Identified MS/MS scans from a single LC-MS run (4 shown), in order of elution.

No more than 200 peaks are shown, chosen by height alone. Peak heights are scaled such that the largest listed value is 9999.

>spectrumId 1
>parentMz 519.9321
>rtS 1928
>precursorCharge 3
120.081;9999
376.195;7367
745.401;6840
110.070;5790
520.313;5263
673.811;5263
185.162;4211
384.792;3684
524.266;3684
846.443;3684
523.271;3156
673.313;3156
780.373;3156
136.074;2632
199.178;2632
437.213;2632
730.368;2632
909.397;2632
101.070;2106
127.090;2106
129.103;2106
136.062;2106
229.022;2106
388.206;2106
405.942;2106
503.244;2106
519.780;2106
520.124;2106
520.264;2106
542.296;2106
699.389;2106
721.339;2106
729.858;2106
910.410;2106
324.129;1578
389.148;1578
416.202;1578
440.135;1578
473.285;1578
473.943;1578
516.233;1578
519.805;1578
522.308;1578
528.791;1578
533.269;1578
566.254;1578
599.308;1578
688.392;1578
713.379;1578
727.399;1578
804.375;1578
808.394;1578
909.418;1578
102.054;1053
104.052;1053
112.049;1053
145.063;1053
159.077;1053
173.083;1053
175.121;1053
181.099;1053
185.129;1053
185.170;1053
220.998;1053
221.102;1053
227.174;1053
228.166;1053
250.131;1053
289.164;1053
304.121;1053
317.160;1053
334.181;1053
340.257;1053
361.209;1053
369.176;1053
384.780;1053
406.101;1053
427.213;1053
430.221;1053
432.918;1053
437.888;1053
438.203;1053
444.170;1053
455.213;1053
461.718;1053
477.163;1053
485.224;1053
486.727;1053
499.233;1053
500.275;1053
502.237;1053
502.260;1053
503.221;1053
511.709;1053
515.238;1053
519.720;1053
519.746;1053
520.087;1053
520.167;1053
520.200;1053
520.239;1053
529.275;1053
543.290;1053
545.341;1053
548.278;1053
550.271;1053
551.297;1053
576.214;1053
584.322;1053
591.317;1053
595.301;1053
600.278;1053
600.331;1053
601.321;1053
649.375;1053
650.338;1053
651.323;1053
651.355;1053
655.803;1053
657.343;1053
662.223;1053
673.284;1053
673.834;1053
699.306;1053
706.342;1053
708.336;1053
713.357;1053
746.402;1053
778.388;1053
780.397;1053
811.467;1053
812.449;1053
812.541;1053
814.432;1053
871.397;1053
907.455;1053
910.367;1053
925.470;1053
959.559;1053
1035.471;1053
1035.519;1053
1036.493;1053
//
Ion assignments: Imm-E = 102.054; Imm-H = 110.070; Imm-F = 120.081; y(1) = 175.121; a(2) = 185.162; y(3) = 289.164; y(6)-H2O²⁺ = 317.160; y(4) = 376.195; y(8)²⁺ = 455.213; y(9)-NH3²⁺ = 503.244; y(5) = 523.271; b(6) = 649.375; y(6) = 651.323; y(12)²⁺ = 673.313; y(13)-NH3²⁺ = 721.339; y(13)²⁺ = 729.858; y(7) = 780.373; b(8) = 907.455; y(8) = 909.397; b(9) = 1035.519
Rank 1: VLDAHIEEQFSGGR [secure, 99%]
Modifications: none
Formula: C67H104N20O23
Calculated monoisotopic mass: 1556.7583 Da
Error: +10.4 ppm
Cleavages seen: 9 of 13

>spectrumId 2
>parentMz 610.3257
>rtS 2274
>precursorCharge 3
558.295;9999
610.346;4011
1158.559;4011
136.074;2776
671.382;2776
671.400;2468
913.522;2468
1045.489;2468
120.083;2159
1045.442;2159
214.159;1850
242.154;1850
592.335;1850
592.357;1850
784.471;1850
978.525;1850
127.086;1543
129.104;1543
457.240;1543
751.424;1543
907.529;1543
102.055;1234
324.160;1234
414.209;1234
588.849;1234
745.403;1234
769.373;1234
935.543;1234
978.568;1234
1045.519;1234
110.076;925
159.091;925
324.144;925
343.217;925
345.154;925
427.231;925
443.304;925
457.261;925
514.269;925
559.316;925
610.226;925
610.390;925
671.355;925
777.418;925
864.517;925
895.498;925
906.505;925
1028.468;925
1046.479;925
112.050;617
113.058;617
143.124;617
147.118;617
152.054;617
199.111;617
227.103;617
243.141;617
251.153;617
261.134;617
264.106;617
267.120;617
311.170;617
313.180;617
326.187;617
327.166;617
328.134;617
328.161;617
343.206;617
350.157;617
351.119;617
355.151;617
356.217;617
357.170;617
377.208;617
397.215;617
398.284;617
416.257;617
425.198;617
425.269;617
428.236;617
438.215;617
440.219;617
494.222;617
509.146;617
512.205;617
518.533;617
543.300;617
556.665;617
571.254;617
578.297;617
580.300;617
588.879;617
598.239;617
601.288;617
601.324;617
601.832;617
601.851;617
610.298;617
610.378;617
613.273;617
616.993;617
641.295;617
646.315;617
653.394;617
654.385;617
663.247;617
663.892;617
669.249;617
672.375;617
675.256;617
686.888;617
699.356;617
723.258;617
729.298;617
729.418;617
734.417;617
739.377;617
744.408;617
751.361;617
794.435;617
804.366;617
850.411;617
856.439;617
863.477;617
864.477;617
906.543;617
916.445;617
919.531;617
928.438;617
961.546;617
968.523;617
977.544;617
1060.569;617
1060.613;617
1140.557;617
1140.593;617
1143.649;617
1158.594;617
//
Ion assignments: Imm-E = 102.055; Imm-F = 120.083; b(2)-NH3 = 199.111; y(3)-NH3 = 326.187; b(3)-H2O = 327.166; y(3) = 343.206; int. EIL = 356.217; b(4)-NH3 = 425.198; y(4)-NH3 = 440.219; y(8)²⁺ = 457.261; y(5) = 558.295; y(6) = 671.382; b(7)-H2O = 751.361; b(7) = 769.373; y(7) = 784.471; y(8)-H2O = 895.498; y(8) = 913.522; b(8) = 916.445; b(9)-NH3 = 1028.468; b(9) = 1045.489; y(9) = 1060.569; b(10)-H2O = 1140.557; b(10) = 1158.559
Rank 1: KSEPEPTFEILTNPAR [probable, 90%]
Modifications: none
Formula: C81H129N21O27
Calculated monoisotopic mass: 1827.9367 Da
Error: +10.2 ppm
Cleavages seen: 6 of 15

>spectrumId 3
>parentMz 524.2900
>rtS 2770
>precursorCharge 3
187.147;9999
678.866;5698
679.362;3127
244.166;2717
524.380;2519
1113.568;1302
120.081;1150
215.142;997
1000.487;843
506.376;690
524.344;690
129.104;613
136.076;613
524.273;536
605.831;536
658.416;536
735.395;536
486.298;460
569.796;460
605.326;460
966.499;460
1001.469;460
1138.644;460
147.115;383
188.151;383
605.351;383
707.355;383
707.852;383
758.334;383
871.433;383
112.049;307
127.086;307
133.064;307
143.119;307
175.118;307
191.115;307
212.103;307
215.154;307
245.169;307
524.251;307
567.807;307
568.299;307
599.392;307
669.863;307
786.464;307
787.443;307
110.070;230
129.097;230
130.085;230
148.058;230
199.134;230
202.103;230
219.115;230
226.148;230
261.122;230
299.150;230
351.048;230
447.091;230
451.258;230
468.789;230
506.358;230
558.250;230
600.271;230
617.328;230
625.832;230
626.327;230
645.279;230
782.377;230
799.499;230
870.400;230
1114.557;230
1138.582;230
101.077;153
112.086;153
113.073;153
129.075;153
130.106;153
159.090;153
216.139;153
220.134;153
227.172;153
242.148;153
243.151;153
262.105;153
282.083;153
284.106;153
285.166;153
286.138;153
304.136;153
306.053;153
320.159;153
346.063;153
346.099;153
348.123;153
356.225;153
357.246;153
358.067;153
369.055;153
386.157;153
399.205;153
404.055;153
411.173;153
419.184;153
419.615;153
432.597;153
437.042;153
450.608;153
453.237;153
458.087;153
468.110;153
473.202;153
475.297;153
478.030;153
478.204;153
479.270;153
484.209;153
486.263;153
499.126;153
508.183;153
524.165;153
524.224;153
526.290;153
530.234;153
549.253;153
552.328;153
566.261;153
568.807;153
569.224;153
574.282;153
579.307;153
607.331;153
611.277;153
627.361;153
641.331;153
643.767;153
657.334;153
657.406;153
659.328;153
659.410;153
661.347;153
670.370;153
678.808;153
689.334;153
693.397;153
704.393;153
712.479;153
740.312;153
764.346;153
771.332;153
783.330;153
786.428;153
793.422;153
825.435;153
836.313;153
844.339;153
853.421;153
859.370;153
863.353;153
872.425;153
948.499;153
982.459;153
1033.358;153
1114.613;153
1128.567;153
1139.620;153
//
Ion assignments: Imm-H = 110.070; Imm-F = 120.081; y(1)-H2O = 129.104; y(1)-NH3 = 130.085; y(1)-H2O isotope = 130.106; y(1) = 147.115; a(2) = 187.147; a(2) isotope = 188.151; b(2) = 215.142; int. FA = 219.115; y(2) = 244.166; y(2) isotope = 245.169; y(3) = 357.246; y(8)²⁺ = 468.789; y(4) = 486.298; y(9)²⁺ = 526.290; y(11)²⁺ = 605.326; y(11)²⁺ isotope = 605.831; y(12)-H2O²⁺ = 669.863; y(12)-H2O²⁺ isotope = 670.370; y(12)²⁺ = 678.866; y(12)²⁺ isotope = 679.362; y(13)²⁺ = 735.395; y(7) = 799.499
Rank 1: TLFASDHSLLELPK [secure, 99%]
Modifications: none
Formula: C72H115N17O22
Calculated monoisotopic mass: 1569.8403 Da
Error: +5.0 ppm
Cleavages seen: 10 of 13

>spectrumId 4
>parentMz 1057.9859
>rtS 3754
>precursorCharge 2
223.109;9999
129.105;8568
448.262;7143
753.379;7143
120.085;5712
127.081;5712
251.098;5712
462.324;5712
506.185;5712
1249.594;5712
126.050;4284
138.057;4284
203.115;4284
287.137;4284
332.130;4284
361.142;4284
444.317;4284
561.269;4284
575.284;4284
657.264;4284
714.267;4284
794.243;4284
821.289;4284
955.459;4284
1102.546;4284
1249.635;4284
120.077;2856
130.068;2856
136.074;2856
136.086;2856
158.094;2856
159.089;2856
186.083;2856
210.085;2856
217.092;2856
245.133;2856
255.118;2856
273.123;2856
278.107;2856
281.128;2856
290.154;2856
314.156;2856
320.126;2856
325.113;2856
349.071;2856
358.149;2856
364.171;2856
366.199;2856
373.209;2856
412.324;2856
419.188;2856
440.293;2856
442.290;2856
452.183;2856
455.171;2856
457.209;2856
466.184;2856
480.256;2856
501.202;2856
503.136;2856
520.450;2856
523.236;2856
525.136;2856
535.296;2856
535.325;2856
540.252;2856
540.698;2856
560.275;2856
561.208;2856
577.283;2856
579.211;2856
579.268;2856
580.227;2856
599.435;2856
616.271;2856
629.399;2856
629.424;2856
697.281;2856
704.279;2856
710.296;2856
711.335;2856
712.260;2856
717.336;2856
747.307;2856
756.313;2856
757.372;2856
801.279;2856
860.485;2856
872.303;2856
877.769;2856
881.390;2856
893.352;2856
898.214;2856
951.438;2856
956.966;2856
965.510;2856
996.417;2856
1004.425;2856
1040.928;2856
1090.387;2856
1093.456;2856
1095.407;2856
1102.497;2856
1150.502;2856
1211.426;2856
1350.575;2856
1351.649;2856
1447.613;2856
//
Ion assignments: Imm-Y = 136.074; a(2) = 223.109; b(2) = 251.098; b(3)-H2O = 320.126; y(4) = 448.262; b(4) = 452.183; b(5)-NH3 = 506.185; y(5) = 535.296; b(7)-H2O = 747.307; y(9) = 955.459; b(9)-NH3 = 996.417; y(10) = 1102.546; y(11) = 1249.594
Rank 1: SYSNAQNTFFSDFASAMVK [probable, 90%]
Modifications: none
Formula: C94H135N23O31S
Calculated monoisotopic mass: 2113.9415 Da
Error: +7.4 ppm
Cleavages seen: 7 of 18

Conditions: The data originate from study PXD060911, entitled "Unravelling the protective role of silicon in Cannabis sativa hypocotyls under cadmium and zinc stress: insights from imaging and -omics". organism=Cannabis sativa. The study asks how cadmium and zinc stress affect bast fibre formation in young hemp hypocotyls, and whether silicon protects against them. Plants were grown as control, silicon alone, cadmium, cadmium plus silicon, zinc, and zinc plus silicon, with 4 biological replicates each. Hypocotyl cell wall proteins were extracted in fractions and analysed by proteomics alongside microscopy. Recorded for this sample: material: hypocotyl; treatment: cadmium + silicon. Protein digestion was performed with trypsin. Instrument: TripleTOF 6600 (fragmentation by CID).